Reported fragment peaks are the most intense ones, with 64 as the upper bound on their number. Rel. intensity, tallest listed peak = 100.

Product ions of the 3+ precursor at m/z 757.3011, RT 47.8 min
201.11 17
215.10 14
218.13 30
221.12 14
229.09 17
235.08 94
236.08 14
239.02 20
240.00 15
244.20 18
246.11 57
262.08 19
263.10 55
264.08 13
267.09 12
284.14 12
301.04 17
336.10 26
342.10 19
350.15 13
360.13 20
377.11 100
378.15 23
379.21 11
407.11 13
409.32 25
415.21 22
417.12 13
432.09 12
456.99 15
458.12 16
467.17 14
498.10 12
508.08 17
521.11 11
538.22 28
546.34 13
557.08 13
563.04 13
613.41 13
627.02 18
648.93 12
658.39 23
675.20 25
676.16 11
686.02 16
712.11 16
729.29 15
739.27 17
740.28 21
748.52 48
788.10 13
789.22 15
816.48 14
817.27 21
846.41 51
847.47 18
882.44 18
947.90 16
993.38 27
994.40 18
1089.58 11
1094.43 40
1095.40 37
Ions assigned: y2 262.08, y4 538.22, y5 675.20, y7 846.41, y8 993.38, y9 1094.43, y10++ 613.41, y11++ 648.93, y13++ 788.10, y14++ 816.48, b2 263.10, b3 377.11, b4 508.08, a2 235.08, y3 or y10+++ 409.32, y6 or b14-H2O++ 789.22, b3 M+1 378.15, y5 M+1 676.16, y7 M+1 847.47, y8 M+1 994.40
Suggested sequence: MMNMMGYDAMTFGNHEFDK (0.99)
Chemical formula: C96H140N24O30S5
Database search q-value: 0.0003
Measured neutral mass: 2268.881 Da
Order not fixed by the main ion series: Y7-D8, G13-N14, E16-F17, D18-K19

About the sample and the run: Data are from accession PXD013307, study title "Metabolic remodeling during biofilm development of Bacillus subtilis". Taxonomy: Bacillus subtilis subsp. subtilis NCIB 3610 = ATCC 6051 = DSM 10. Conditions of this sample: strain: NCIB 3610; material: pellicle biofilm cells; time: 28 h. Digestion enzyme: trypsin. MS/MS fragmentation: HCD. Fragments were measured at unit resolution, so match them within 0.5 m/z.